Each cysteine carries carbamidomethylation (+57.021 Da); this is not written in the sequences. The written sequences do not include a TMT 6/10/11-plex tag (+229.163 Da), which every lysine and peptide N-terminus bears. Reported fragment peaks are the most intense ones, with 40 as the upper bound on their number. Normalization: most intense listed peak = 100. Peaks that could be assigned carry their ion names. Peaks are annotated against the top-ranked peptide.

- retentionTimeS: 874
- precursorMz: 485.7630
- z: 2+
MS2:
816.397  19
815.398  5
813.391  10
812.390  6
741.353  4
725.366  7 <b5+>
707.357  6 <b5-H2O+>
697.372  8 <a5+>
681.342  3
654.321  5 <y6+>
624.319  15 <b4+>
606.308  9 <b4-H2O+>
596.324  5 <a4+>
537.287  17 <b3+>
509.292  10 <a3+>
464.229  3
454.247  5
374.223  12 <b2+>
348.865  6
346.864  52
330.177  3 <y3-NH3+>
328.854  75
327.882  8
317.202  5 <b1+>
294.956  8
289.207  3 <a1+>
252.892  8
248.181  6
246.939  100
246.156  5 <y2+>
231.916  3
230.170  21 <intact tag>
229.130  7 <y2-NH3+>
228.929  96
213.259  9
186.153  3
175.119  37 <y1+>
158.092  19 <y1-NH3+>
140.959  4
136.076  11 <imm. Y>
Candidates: {"SGYSTAR": "99%"}
Modified residues: only the fixed ones; Precursor mass error: +3.3 ppm; Matched intensity: 32%; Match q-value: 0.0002; Protein's organism: Mus musculus; Stretches of unproven order: none

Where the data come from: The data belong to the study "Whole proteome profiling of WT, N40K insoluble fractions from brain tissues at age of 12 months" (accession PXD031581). The sample material stems from Mus musculus. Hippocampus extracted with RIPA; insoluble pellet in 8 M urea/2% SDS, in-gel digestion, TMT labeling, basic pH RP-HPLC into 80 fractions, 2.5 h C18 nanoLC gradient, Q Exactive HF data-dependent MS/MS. The sample: run type: fraction series; material: hippocampus; time: 12 months of age; extract: RIPA-insoluble fraction (8 M urea, 2% SDS); tmt mix: wild type and N40K transgenic; fraction: 30. The peptides result from digestion with trypsin. Spectra from Q Exactive HF, fragmentation method HCD.